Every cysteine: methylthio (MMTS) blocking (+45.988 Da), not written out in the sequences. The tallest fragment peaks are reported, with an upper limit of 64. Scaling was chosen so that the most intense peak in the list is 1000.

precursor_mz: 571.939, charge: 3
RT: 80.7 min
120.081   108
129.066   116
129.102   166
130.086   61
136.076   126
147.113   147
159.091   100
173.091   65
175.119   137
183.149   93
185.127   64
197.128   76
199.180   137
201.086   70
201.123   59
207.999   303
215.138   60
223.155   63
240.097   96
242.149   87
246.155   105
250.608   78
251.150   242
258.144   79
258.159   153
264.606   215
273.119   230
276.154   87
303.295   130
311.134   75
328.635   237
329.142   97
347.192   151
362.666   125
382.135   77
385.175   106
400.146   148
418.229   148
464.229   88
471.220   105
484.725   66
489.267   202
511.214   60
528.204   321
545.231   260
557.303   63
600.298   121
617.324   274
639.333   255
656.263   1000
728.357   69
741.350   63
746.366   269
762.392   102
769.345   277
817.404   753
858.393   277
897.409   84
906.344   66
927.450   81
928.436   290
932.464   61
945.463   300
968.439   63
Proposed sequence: HLCQQLQAEQAAAEK - almost certain, 99%
Backbone bonds with an ion: 13 of 14
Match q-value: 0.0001
Protein match: Nuclear mitotic apparatus protein 1 (Numa1, E9Q7G0)
Protein positions: 1361-1375
Species: Mus musculus
Fragment annotation:
y1 +K 147.113
y2 +E 276.154
y3 +A 347.192
y4 +A 418.229
y5 +A 489.267
y6 +Q 617.324
y7 +E 746.366
y8 +A 817.404
y9 +Q 945.463
b2 +HL 251.150
b3 +C 400.146
b4 +Q 528.204
b4++ 264.606
b5 +Q 656.263
b5++ 328.635
b6 +L 769.345
b6++ 385.175
b7 +Q 897.409
b8 +A 968.439
b8++ 484.725
y1-H2O 129.102
y1-NH3 130.086
y2-H2O 258.144
y6-NH3 600.298
y7-H2O 728.357
y9-H2O 927.450
y9-NH3 928.436
y9-H2O++ 464.229
b3-H2O 382.135
a2 223.155
a6 741.350
internal AE-CO 173.091
internal AE 201.086
internal QL 242.149
internal QAE-H2O 311.134
internal QAE 329.142

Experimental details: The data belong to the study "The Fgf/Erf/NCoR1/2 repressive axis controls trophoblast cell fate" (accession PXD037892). Organism of origin: Mus musculus. Proteins were proteolysed with trypsin. Which fragmentation method? HCD.